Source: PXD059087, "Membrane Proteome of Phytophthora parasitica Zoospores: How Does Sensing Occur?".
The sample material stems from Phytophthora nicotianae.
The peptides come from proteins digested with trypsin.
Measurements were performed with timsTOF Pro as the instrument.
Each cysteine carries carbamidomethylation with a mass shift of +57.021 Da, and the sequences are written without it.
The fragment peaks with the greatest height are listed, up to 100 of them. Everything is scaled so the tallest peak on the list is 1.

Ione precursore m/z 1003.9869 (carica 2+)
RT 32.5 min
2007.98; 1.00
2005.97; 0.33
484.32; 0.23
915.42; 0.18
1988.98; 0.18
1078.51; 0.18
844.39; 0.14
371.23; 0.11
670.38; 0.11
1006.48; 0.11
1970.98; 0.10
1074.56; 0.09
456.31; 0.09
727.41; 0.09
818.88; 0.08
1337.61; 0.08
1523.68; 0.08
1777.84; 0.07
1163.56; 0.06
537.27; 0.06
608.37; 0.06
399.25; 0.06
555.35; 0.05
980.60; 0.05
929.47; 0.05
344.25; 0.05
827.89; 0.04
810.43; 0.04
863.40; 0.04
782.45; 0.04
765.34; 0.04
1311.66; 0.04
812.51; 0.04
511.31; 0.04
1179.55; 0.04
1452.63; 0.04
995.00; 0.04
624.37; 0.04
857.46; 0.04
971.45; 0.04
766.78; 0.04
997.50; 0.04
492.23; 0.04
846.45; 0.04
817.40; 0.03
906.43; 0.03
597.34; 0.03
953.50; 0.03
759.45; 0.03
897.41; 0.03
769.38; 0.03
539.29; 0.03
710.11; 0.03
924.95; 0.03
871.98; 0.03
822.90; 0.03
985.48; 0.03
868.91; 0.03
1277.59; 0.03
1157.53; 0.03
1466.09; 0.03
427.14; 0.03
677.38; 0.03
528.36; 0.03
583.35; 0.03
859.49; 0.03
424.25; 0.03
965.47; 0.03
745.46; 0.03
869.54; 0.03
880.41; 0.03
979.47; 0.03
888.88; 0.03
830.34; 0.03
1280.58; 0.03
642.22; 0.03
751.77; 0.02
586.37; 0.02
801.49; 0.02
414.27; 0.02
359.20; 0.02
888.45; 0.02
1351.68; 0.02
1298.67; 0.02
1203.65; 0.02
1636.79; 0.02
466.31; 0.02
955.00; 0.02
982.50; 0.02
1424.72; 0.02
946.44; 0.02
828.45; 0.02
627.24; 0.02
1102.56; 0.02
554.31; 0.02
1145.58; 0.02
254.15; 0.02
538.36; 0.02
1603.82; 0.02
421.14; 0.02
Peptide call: GTLVLADGTTYAGYSFGADK (prob. 99%)
Modifications: none | Elemental formula: C90H135N21O31 | Theoretical neutral mass: 2005.9633 Da | Mass error: -2.0 ppm | Explained intensity: 24% | Cleavages seen: 10 of 19 | Neutral mass: 2005.959 Da | Stretches of unproven order: G1-T2, L3-V4, T10-Y11, G13-S15, F16-K20
Fragment assignments: 254.15 b3-18, 371.23 b4, 466.31 b5-18, 537.27 y5, 555.35 b6, 670.38 b7, 727.41 b8, 810.43 b9-18, 818.88 y16^2, 828.45 b9, 844.39 y8, 897.41 y9-18, 915.42 y9, 924.95 y18^2, 995.00 parent-18^2, 1074.56 b11-18, 1145.58 b12-18, 1179.55 y11, 1280.58 y12, 1337.61 y13, 1452.63 y14, 1523.68 y15